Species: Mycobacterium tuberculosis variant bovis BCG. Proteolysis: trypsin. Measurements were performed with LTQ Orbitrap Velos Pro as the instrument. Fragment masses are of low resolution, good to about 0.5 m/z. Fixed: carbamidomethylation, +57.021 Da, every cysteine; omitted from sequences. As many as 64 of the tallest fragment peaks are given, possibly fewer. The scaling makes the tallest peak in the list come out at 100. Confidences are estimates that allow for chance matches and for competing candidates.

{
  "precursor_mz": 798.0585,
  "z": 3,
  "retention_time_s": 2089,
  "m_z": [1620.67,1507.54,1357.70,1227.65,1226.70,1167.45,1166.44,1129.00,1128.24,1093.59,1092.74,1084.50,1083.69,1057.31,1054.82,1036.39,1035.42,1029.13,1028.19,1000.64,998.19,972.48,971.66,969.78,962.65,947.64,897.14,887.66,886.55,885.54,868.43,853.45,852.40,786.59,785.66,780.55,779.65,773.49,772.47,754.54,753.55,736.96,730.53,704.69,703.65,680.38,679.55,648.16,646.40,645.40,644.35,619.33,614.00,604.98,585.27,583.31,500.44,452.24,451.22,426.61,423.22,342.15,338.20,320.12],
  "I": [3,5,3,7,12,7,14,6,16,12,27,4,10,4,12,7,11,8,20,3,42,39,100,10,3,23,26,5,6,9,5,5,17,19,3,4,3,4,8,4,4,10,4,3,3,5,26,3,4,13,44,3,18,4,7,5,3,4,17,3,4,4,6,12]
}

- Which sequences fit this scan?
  {"HAEIPAWDDMPEDLKPVLCR": "99%"}

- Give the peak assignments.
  {"y5+": 644.35, "y6+ +K": 772.47, "y7+ +L": 885.54, "y8+ +D": 1000.64, "y10+ +PE": 1226.70, "y10++": 614.00, "y11+ +M": 1357.70, "y11++": 679.55, "y12++ +D": 736.96, "y16++": 971.66, "y17++ +I": 1028.19, "y18++ +E": 1092.74, "y19++ +A": 1128.24, "b3+ +HAE": 338.20, "b4+ +I": 451.22, "b6+ +PA": 619.33, "b9+ +WDD": 1035.42, "b10+ +M": 1166.44, "b13+ +PED": 1507.54, "b14+ +L": 1620.67, "y7-NH3+": 868.43, "y10-H2O++": 604.98, "y18-H2O++": 1083.69, "b3-H2O+": 320.12, "a4+": 423.22, "b4+ isotope": 452.24, "y5+ isotope": 645.40, "y6+ isotope": 773.49, "y7+ isotope": 886.55, "b9+ isotope": 1036.39, "b10+ isotope": 1167.45, "y10+ isotope": 1227.65}

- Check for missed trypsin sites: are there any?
  No missed sites.

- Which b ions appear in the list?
  b3, b4, b6, b9, b10, b13 and b14.

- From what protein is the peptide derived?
  Possible arylsulfatase AtsD (Aryl-sulfate sulphohydrolase) (Arylsulphatase) (atsD, I6XVW9), residues 291 to 310.